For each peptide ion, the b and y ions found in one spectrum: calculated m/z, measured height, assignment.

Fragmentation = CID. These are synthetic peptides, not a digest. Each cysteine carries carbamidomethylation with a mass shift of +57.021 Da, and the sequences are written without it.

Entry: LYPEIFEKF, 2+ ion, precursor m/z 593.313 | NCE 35
- (455.239,999) "y7++"
- (909.472,886) "y7+"
- (277.155,230) "b2+"
- (1020.540,78) "b8+"
- (892.445,55) "b7+"
- (616.334,55) "b5+"
- (570.292,46) "y4+"
- (510.774,26) "b8++"
- (536.771,23) "y8++"
- (683.376,21) "y5+"
- (763.403,20) "b6+"
- (294.181,19) "y2+"
- (423.224,11) "y3+"
- (812.419,9) "y6+"
- (503.250,8) "b4+"
- (374.207,4) "b3+"
- (1072.535,3) "y8+"
- (166.086,1) "y1+"

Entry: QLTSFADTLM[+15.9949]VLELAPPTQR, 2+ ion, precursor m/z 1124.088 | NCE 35
- (598.331,999) "y5+"
- (1649.845,406) "b15+"
- (669.368,248) "y6+"
- (911.495,113) "y8+"
- (1578.808,96) "b14+"
- (782.452,76) "y7+"
- (1024.579,68) "y9+"
- (1270.682,46) "y11+"
- (1336.682,44) "b12+"
- (1465.724,42) "b13+"
- (1599.841,41) "y14+"
- (1223.598,32) "b11+"
- (1484.814,27) "y13+"
- (501.278,26) "y4+"
- (1670.878,25) "y15+"
- (1383.766,20) "y12+"
- (977.494,19) "b9+"
- (692.387,15) "y12++"
- (763.362,10) "b7+"
- (1746.898,8) "b16+"
- (864.410,7) "b8+"
- (648.335,5) "b6+"
- (1003.517,4) "y18++"
- (1817.947,4) "y16+"
- (1944.999,3) "b18+"
- (1904.979,3) "y17+"
- (800.424,3) "y14++"
- (577.298,3) "b5+"
- (562.327,2) "y10++"
- (404.225,2) "y3+"
- (343.198,1) "b3+"
- (1843.951,1) "b17+"

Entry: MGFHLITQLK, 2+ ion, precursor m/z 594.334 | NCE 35
- (586.281,999) "b5+"
- (715.471,903) "y6+"
- (426.769,770) "y7++"
- (489.303,534) "y4+"
- (602.387,460) "y5+"
- (699.365,429) "b6+"
- (852.530,365) "y7+"
- (473.197,335) "b4+"
- (528.814,324) "y9++"
- (1041.555,322) "b9+"
- (500.303,313) "y8++"
- (928.471,213) "b8+"
- (1056.620,107) "y9+"
- (336.138,102) "b3+"
- (800.412,102) "b7+"
- (388.255,101) "y3+"
- (464.739,91) "b8++"
- (260.197,89) "y2+"
- (999.599,45) "y8+"
- (521.281,26) "b9++"
- (358.239,15) "y6++"
- (189.069,14) "b2+"
- (350.186,8) "b6++"

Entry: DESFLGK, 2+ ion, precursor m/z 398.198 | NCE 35
- (551.319,999) "y5+"
- (245.077,332) "b2+"
- (204.134,221) "y2+"
- (464.287,171) "y4+"
- (317.218,105) "y3+"
- (592.261,70) "b5+"
- (332.109,61) "b3+"
- (680.361,29) "y6+"
- (147.113,18) "y1+"
- (479.177,15) "b4+"
- (649.283,14) "b6+"
- (276.163,2) "y5++"
- (232.647,1) "y4++"

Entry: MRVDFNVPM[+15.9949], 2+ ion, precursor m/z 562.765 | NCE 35
- (263.106,999) "y2+"
- (862.424,555) "b7+"
- (763.356,111) "b6+"
- (362.174,76) "y3+"
- (480.242,58) "b8++"
- (649.313,57) "b5+"
- (502.244,43) "b4+"
- (166.053,40) "y1+"
- (431.716,28) "b7++"
- (476.217,22) "y4+"
- (623.286,19) "y5+"
- (837.381,17) "y7+"
- (288.149,14) "b2+"
- (387.217,12) "b3+"
- (959.477,8) "b8+"
- (497.245,7) "y8++"
- (251.626,4) "b4++"
- (738.313,4) "y6+"
- (382.181,2) "b6++"
- (993.482,1) "y8+"
- (325.160,1) "b5++"

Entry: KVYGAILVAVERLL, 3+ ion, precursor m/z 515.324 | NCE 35
- (706.935,999) "b13++"
- (458.287,330) "b9++"
- (629.398,260) "y5+"
- (422.768,249) "b8++"
- (530.330,242) "y4+"
- (650.393,226) "b12++"
- (700.435,180) "y6+"
- (745.461,122) "b7+"
- (401.287,87) "y3+"
- (572.342,81) "b11++"
- (844.529,72) "b8+"
- (350.721,69) "y6++"
- (400.255,64) "y7++"
- (373.234,64) "b7++"
- (507.821,56) "b10++"
- (315.203,52) "y5++"
- (915.566,51) "b9+"
- (632.377,47) "b6+"
- (245.186,40) "y2+"
- (799.504,37) "y7+"
- (456.797,23) "y8++"
- (519.293,10) "b5+"
- (316.692,4) "b6++"
- (391.234,3) "b3+"
- (228.171,2) "b2+"
- (448.255,2) "b4+"
- (201.147,1) "y3++"
- (912.588,1) "y8+"
- (1014.635,1) "b10+"
- (265.668,1) "y4++"
- (260.150,1) "b5++"

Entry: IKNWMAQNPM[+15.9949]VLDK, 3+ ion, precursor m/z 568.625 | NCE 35
- (718.380,999) "y6+"
- (359.694,664) "y6++"
- (832.423,480) "y7+"
- (516.263,372) "y9++"
- (493.747,325) "b8++"
- (779.381,281) "b13++"
- (731.844,252) "y12++"
- (480.745,243) "y8++"
- (673.349,242) "b5+"
- (721.868,212) "b12++"
- (744.386,203) "b6+"
- (542.274,189) "b9++"
- (542.309,189) "b4+"
- (674.823,170) "y11++"
- (416.715,162) "y7++"
- (795.892,158) "y13++"
- (986.488,155) "b8+"
- (262.140,133) "y2+"
- (474.292,121) "y4+"
- (872.445,113) "b7+"
- (665.326,101) "b11++"
- (375.224,96) "y3+"
- (242.186,79) "b2+"
- (960.482,75) "y8+"
- (621.328,52) "y5+"
- (581.783,47) "y10++"
- (356.229,42) "b3+"
- (337.178,39) "b5++"
- (1031.519,36) "y9+"
- (311.167,13) "y5++"
- (237.650,10) "y4++"
- (1162.559,9) "y10+"
- (188.116,7) "y3++"
- (1083.540,2) "b9+"
- (1329.644,1) "b11+"

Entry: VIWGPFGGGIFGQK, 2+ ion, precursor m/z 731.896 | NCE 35
- (625.819,999) "y12++"
- (1007.531,250) "y10+"
- (1064.552,191) "y11+"
- (456.261,109) "b4+"
- (1250.632,70) "y12+"
- (504.269,68) "y10++"
- (763.410,63) "y8+"
- (479.261,40) "y4+"
- (1131.599,38) "b11+"
- (700.382,38) "b6+"
- (984.530,34) "b10+"
- (706.388,31) "y7+"
- (399.239,26) "b3+"
- (332.193,25) "y3+"
- (682.362,22) "y13++"
- (1316.679,21) "b13+"
- (532.780,20) "y11++"
- (649.367,18) "y6+"
- (757.403,13) "b7+"
- (814.425,13) "b8+"
- (1188.620,8) "b12+"
- (910.478,7) "y9+"
- (213.160,5) "b2+"
- (871.446,4) "b9+"
- (592.345,3) "y5+"
- (275.171,2) "y2+"
- (553.313,2) "b5+"
- (382.208,1) "y8++"